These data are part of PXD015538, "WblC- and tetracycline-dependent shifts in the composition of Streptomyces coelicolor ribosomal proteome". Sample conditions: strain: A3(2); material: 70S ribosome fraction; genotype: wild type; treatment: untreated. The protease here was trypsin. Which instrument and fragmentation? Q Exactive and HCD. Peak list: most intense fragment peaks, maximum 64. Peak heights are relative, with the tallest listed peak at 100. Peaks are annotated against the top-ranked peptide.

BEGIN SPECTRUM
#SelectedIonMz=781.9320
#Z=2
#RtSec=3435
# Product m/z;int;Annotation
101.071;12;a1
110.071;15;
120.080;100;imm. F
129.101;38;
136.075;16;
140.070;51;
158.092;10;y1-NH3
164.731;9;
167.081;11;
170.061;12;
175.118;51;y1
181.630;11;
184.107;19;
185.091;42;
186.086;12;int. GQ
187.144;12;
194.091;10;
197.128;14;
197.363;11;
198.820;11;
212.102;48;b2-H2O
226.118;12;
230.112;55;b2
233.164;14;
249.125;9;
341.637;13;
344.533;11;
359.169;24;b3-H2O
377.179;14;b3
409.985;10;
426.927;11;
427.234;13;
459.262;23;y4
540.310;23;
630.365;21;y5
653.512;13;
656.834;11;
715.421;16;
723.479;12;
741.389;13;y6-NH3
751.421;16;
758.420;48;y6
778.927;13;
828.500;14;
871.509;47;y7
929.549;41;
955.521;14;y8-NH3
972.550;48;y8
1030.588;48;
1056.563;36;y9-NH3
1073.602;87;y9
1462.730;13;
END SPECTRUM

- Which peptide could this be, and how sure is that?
  1. QTFLTTLQK(+43.01)GQVR 0.90

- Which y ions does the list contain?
  y1, y4, y5, y6, y7, y8 and y9.